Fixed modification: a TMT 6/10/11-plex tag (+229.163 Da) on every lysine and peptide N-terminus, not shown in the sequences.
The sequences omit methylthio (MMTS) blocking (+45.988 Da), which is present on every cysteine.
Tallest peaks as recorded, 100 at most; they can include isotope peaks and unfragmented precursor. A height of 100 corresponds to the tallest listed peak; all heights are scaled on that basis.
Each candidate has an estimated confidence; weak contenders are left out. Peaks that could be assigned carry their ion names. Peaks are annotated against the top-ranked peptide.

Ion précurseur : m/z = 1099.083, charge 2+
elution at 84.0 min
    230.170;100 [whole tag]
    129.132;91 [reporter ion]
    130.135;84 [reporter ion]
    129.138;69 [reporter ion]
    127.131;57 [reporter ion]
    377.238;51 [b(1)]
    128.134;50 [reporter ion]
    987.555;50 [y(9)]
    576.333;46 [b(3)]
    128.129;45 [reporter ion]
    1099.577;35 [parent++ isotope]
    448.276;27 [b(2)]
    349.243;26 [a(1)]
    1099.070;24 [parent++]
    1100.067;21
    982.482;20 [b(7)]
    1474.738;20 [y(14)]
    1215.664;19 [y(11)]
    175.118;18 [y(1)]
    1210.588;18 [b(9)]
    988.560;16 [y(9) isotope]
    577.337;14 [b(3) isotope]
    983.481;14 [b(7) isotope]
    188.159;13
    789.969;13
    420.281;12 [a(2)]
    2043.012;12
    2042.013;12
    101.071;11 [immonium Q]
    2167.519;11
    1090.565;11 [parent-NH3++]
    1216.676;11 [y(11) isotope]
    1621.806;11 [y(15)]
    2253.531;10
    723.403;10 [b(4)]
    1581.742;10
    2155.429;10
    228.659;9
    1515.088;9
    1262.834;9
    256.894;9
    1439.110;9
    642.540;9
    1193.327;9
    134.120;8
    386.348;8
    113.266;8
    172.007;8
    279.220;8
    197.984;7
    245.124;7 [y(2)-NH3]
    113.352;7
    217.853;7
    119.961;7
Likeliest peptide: FAQFGSDLDAATQQLLSR, probability 0.90
PTMs: only the fixed ones
Chemical formula: C94[13C]4H154N25[15N]O31
Explained intensity: 80%
Bond coverage: 7 of 17
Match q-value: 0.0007
From protein: ATP synthase subunit alpha (ATP5F1A, G1SKT4)
Protein's organism: Oryctolagus cuniculus
Neutral mass: 2196.151 Da
Peptide ends: one end was not made by the enzyme
Residues whose order the peaks leave open: G5-D7, L8-D9, A10-S17

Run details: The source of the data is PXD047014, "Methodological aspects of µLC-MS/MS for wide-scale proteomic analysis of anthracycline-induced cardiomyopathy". Material from Oryctolagus cuniculus was analysed. Proteins were proteolysed with trypsin. Fragmentation: HCD; instrument: Q Exactive.